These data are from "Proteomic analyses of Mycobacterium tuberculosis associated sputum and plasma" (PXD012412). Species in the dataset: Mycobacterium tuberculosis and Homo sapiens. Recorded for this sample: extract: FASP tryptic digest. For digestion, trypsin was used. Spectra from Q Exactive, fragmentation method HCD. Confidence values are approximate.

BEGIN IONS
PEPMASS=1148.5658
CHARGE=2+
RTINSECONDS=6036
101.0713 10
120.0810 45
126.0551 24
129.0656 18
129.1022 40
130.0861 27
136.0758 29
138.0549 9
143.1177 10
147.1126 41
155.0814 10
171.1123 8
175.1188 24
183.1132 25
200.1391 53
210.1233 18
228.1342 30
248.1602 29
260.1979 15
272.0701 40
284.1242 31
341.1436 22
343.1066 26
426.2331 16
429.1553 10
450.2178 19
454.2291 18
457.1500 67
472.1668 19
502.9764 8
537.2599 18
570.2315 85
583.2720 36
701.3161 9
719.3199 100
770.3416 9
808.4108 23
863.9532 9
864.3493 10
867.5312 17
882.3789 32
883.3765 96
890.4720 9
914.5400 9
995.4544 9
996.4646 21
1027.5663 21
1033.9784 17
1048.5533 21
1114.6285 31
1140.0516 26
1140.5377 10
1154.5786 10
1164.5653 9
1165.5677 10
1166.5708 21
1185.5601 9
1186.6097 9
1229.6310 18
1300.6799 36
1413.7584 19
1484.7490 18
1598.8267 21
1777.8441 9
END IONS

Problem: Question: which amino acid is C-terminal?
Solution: K (lysine).

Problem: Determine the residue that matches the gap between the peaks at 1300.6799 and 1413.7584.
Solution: The match is leucine or isoleucine (L/I): gap 113.0785, residue mass 113.0841.

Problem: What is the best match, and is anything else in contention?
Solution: (-17.03)-QC(+57.02)ANLQNAIADAEQRGELALK
Probability correct: 99%

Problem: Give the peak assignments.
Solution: {"imm(Q)": 101.07, "y1-H2O": 129.10, "y1-NH3": 130.09, "y1": 147.11, "y2": 260.20, "b2": 272.07, "b3": 343.11, "a4": 429.16, "b4": 457.15, "b5": 570.23, "y16++": 863.95, "b8": 883.38, "y8": 914.54, "b9": 996.46, "y10": 1114.63, "precursor-NH3++": 1140.05, "y11": 1229.63, "y12": 1300.68, "y13": 1413.76, "y15": 1598.83}

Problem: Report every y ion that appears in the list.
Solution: y1, y2, y8, y10, y11, y12, y13, y15 and y16.

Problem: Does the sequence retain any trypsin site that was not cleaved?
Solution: No cut occurred after R15, so the count is 1.

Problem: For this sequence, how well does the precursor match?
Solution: The calculated m/z is 1148.5711, so the error is -4.7 ppm.